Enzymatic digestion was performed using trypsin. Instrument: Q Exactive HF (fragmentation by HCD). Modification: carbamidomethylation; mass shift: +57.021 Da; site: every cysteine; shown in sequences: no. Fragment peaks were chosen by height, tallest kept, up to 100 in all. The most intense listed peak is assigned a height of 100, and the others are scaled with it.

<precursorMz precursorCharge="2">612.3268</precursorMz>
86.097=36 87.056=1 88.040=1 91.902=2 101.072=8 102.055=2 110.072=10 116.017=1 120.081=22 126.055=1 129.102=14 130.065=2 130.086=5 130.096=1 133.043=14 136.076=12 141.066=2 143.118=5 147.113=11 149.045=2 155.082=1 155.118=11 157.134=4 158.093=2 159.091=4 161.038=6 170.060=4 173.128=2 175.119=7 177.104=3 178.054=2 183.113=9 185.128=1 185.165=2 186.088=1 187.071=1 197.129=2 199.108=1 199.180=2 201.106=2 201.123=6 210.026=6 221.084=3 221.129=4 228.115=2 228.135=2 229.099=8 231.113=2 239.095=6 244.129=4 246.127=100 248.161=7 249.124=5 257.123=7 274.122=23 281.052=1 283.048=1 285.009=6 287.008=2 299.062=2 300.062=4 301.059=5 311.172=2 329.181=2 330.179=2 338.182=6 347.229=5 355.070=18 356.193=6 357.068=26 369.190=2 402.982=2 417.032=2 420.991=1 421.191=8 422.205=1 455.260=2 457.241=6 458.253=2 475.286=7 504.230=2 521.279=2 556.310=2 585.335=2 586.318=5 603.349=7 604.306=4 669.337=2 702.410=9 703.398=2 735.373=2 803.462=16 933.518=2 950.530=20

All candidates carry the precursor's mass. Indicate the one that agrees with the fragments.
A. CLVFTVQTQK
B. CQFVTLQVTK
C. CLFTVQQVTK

C, which is CLFTVQQVTK. Matched b and y ions by option: 4 for A, 4 for B and 10 for C.

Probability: 0.99
Marked peaks: imm. L/I (86.097), imm. Q (101.072), imm. F (120.081), y1-18 (129.102), y1-17 (130.086), a1 (133.043), y1 (147.113), TV-28 internal (173.128), TV-18 internal (183.113), TV internal (201.123), FT-28 internal (221.129), VQ internal (228.135), FT-18 internal (231.113), a2 (246.127), y2 (248.161), FT internal (249.124), QQ internal (257.123), b2 (274.122), TVQ-18 internal (311.172), TVQ internal (329.181), y3 (347.229), VQQ internal (356.193), b3 (421.191), VQQV internal (455.260), TVQQ internal (457.241), y4 (475.286), b4-18 (504.230), y5-18 (585.335), y5-17 (586.318), y5 (603.349), y6 (702.410), y7 (803.462), y8 (950.530)